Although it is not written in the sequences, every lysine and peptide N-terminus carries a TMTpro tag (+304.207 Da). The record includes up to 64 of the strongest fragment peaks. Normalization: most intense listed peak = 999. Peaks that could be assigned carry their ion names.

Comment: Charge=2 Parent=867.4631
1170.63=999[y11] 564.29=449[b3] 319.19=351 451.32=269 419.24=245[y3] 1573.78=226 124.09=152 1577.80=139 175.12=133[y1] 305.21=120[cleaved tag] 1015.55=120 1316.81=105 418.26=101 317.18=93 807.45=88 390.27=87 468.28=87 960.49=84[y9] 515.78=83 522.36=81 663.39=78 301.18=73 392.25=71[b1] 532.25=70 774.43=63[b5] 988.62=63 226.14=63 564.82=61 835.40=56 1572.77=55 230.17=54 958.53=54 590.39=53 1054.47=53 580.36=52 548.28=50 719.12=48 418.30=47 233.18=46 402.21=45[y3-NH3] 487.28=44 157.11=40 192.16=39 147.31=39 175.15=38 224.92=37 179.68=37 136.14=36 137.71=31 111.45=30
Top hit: SGDPIANAVADMLR
Chance of being right: 0.90
Modified residues: only the fixed ones | Molecular formula: C67[13C]7H125N19[15N]2O24S | Mass error: +0.8 ppm | Explained intensity: 40% | Backbone bonds with an ion: 5 of 13 | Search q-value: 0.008 | Species: Mus musculus | Neutral mass: 1732.912 Da

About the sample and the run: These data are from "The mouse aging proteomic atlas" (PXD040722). Sample: Mus musculus. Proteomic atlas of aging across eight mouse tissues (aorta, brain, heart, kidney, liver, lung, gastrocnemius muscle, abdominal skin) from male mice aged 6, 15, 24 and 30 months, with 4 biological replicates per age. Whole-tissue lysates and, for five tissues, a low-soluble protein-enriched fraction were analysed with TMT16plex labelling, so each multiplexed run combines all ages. enzyme=trypsin. The instrument used was Orbitrap Fusion Lumos.